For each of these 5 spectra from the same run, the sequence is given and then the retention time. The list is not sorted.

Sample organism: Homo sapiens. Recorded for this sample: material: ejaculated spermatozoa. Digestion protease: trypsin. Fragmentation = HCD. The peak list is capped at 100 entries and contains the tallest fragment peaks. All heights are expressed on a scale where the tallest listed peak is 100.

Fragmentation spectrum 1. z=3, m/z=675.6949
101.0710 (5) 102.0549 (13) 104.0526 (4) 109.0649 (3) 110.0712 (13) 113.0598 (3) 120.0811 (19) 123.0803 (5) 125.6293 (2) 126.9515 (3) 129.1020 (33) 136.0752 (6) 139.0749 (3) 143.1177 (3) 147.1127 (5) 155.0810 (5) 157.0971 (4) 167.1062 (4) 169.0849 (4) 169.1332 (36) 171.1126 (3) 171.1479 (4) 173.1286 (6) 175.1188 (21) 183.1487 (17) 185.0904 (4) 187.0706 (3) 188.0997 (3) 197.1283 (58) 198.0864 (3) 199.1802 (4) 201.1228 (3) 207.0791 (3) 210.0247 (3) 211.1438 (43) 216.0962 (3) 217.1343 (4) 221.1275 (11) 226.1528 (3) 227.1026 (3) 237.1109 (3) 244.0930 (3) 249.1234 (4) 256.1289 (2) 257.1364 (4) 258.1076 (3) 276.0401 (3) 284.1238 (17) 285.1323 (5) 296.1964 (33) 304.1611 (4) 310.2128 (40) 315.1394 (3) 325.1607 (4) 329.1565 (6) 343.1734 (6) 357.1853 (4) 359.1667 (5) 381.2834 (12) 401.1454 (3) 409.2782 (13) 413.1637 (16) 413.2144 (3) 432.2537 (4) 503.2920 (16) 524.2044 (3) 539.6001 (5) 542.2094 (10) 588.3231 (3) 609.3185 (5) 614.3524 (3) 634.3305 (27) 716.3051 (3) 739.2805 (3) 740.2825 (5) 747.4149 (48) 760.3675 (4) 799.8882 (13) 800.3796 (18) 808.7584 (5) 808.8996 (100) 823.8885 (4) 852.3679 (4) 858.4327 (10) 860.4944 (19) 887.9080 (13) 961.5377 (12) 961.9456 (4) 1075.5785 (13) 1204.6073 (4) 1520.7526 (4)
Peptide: LPVVPGEEENTILMAKER
How sure: 0.99
Could also be: none
Peak assignments:
m/z 175.1188: y1+
m/z 304.1611: y2+
m/z 432.2537: y3+
m/z 503.2920: y4+
m/z 634.3305: y5+
m/z 747.4149: y6+
m/z 860.4944: y7+
m/z 961.5377: y8+
m/z 1075.5785: y9+
m/z 760.3675: y13++
m/z 808.8996: y14++
m/z 858.4327: y15++
m/z 211.1438: b2+
m/z 310.2128: b3+
m/z 409.2782: b4+
m/z 799.8882: y14-H2O++
m/z 800.3796: y14-NH3++
m/z 183.1487: a2+
m/z 381.2834: a4+
m/z 155.0810: int. PG
m/z 169.1332: int. PV-CO
m/z 187.0706: int. GE
m/z 197.1283: int. PV
m/z 198.0864: int. NT-H2O
m/z 216.0962: int. NT
m/z 244.0930: int. EN
m/z 284.1238: int. PGE
m/z 296.1964: int. PVV
m/z 413.1637: int. PGEE
m/z 542.2094: int. PGEEE
m/z 102.0549: Imm-E
m/z 104.0526: Imm-M
RT: 32.2 min

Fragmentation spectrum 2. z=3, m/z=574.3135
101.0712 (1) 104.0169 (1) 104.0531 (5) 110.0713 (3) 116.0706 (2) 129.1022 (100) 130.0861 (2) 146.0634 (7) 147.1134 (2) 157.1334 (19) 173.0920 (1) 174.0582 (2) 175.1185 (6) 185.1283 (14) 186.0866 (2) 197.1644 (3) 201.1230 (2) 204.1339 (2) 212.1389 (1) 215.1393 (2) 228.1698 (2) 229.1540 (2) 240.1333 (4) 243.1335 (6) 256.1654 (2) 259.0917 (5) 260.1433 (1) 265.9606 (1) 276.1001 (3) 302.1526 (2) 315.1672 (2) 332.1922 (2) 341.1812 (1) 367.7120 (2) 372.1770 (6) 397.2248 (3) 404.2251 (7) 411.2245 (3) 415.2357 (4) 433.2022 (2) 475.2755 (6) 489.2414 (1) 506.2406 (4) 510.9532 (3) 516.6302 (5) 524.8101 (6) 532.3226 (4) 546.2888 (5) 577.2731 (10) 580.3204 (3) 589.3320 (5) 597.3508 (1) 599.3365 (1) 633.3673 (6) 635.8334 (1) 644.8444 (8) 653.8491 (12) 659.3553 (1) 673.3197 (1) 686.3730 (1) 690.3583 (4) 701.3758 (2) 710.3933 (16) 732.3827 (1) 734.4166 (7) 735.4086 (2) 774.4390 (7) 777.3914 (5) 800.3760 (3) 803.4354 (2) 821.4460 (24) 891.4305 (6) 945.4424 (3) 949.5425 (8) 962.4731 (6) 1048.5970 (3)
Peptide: [Acetyl]-MKIEEVKSTTKTQR
How sure: 0.99
Could also be: none
Peak assignments:
m/z 175.1185: y1+
m/z 404.2251: y3+
m/z 532.3226: y4+
m/z 633.3673: y5+
m/z 734.4166: y6+
m/z 367.7120: y6++
m/z 821.4460: y7+
m/z 411.2245: y7++
m/z 949.5425: y8+
m/z 475.2755: y8++
m/z 1048.5970: y9+
m/z 524.8101: y9++
m/z 589.3320: y10++
m/z 653.8491: y11++
m/z 710.3933: y12++
m/z 774.4390: y13++
m/z 516.6302: y13+++
m/z 174.0582: b1+
m/z 302.1526: b2+
m/z 415.2357: b3+
m/z 673.3197: b5+
m/z 659.3553: b11++
m/z 803.4354: y7-H2O+
m/z 580.3204: y10-H2O++
m/z 644.8444: y11-H2O++
m/z 397.2248: b3-H2O+
m/z 701.3758: b12-NH3++
m/z 146.0634: a1+
m/z 372.1770: int. IEE
m/z 101.0712: Imm-Q
m/z 104.0531: Imm-M
RT: 14.2 min

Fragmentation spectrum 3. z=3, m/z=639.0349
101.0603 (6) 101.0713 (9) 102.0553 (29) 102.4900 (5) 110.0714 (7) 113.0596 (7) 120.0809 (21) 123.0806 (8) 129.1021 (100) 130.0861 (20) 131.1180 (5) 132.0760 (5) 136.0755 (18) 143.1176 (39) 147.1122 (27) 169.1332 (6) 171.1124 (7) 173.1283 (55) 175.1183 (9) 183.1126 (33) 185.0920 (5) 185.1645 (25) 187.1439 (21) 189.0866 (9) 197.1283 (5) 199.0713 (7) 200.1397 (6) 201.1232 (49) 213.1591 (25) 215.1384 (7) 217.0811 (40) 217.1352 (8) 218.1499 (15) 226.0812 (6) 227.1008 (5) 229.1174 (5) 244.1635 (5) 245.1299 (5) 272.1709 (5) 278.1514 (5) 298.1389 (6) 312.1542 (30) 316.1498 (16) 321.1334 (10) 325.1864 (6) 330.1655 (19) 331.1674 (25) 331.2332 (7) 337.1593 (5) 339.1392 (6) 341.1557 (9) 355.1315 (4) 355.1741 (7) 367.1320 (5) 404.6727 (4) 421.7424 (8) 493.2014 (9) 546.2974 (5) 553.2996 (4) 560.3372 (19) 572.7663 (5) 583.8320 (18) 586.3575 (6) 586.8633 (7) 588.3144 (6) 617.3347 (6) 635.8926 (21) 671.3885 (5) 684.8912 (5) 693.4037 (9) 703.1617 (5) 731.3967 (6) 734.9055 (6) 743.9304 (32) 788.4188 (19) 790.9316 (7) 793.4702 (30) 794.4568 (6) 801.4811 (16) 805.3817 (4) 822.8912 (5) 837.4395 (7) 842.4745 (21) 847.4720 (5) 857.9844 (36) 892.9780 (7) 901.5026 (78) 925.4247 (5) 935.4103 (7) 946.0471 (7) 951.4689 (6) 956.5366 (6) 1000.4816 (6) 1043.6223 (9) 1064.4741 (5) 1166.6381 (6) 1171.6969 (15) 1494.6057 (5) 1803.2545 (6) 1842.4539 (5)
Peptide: ISEVTDVKNKLQTQLAK
How sure: 0.99
Could also be: none
Peak assignments:
m/z 147.1122: y1+
m/z 218.1499: y2+
m/z 331.2332: y3+
m/z 560.3372: y5+
m/z 801.4811: y7+
m/z 1043.6223: y9+
m/z 1171.6969: y10+
m/z 586.3575: y10++
m/z 635.8926: y11++
m/z 693.4037: y12++
m/z 743.9304: y13++
m/z 793.4702: y14++
m/z 857.9844: y15++
m/z 901.5026: y16++
m/z 201.1232: b2+
m/z 330.1655: b3+
m/z 129.1021: y1-H2O+
m/z 130.0861: y1-NH3+
m/z 200.1397: y2-H2O+
m/z 684.8912: y12-NH3++
m/z 892.9780: y16-NH3++
m/z 183.1126: b2-H2O+
m/z 312.1542: b3-H2O+
m/z 173.1283: a2+
m/z 189.0866: int. SE-CO
m/z 199.0713: int. SE-H2O
m/z 217.0811: int. SE
m/z 229.1174: int. EV
m/z 298.1389: int. SEV-H2O
m/z 316.1498: int. SEV
m/z 101.0713: Imm-Q
m/z 102.0553: Imm-E
m/z 586.8633: y10++ isotope
RT: 24.7 min

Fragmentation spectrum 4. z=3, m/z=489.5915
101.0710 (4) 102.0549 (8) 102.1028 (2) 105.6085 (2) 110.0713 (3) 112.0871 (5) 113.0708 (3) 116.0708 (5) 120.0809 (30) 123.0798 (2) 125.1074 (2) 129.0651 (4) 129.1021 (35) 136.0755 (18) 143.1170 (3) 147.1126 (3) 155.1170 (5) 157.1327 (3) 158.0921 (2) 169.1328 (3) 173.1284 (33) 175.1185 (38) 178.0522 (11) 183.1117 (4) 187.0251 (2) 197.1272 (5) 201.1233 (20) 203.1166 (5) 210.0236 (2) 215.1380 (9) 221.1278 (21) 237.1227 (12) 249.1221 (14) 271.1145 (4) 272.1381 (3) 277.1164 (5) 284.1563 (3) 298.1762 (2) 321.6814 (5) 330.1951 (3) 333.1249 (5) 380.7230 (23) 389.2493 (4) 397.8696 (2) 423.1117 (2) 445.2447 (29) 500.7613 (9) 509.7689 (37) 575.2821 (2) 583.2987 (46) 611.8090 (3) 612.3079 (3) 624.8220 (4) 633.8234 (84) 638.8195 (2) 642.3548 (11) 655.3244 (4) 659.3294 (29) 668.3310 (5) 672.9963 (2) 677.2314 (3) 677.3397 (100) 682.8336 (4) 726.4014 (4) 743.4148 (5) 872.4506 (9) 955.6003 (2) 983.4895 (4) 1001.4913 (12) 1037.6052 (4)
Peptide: LSTFEETNRTLR
How sure: 0.99
Could also be: none
Peak assignments:
m/z 175.1185: y1+
m/z 389.2493: y3+
m/z 380.7230: y6++
m/z 445.2447: y7++
m/z 509.7689: y8++
m/z 583.2987: y9++
m/z 633.8234: y10++
m/z 677.3397: y11++
m/z 201.1233: b2+
m/z 158.0921: y1-NH3+
m/z 743.4148: y6-NH3+
m/z 872.4506: y7-NH3+
m/z 1001.4913: y8-NH3+
m/z 500.7613: y8-H2O++
m/z 624.8220: y10-H2O++
m/z 668.3310: y11-H2O++
m/z 183.1117: b2-H2O+
m/z 284.1563: b3-H2O+
m/z 173.1284: a2+
m/z 197.1272: int. TL-H2O
m/z 215.1380: int. TL
m/z 221.1278: int. TF-CO
m/z 249.1221: int. TF
m/z 277.1164: int. FE
m/z 102.0549: Imm-E
m/z 112.0871: Imm-R-NH3
m/z 120.0809: Imm-F
RT: 17.6 min

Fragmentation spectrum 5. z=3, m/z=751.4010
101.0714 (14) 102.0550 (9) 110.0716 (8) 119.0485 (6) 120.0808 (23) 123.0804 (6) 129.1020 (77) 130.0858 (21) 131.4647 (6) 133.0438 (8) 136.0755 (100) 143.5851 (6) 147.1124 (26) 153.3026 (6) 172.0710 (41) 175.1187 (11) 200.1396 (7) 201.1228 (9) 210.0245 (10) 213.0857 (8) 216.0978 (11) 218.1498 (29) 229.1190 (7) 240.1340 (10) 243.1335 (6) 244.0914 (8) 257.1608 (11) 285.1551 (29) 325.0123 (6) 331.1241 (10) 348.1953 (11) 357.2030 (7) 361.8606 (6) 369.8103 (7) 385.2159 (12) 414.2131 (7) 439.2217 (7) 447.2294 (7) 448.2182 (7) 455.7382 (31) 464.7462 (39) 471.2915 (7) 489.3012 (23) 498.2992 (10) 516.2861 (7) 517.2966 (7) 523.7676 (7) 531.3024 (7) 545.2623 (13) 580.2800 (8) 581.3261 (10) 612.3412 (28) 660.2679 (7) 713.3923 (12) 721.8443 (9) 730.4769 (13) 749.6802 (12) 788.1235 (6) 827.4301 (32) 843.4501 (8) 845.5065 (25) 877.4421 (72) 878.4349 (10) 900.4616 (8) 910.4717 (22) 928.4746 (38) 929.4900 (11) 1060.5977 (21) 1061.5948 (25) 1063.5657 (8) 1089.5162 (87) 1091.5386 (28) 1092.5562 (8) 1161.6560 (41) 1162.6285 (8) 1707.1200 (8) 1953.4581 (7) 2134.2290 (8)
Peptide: RLDINTNTYTSQDLKSALAK
How sure: 0.99
Could also be: none
Peak assignments:
m/z 147.1124: y1+
m/z 218.1498: y2+
m/z 489.3012: y5+
m/z 730.4769: y7+
m/z 845.5065: y8+
m/z 1060.5977: y10+
m/z 1161.6560: y11+
m/z 581.3261: y11++
m/z 385.2159: b3+
m/z 498.2992: b4+
m/z 612.3412: b5+
m/z 713.3923: b6+
m/z 357.2030: b6++
m/z 827.4301: b7+
m/z 928.4746: b8+
m/z 464.7462: b8++
m/z 1091.5386: b9+
m/z 129.1020: y1-H2O+
m/z 130.0858: y1-NH3+
m/z 200.1396: y2-H2O+
m/z 201.1228: y2-NH3+
m/z 471.2915: y5-H2O+
m/z 348.1953: b6-H2O++
m/z 910.4717: b8-H2O+
m/z 455.7382: b8-H2O++
m/z 216.0978: int. NT
m/z 229.1190: int. LD
m/z 244.0914: int. QD
m/z 331.1241: int. SQD
m/z 101.0714: Imm-Q
m/z 136.0755: Imm-Y
m/z 1061.5948: y10+ isotope
RT: 28.0 min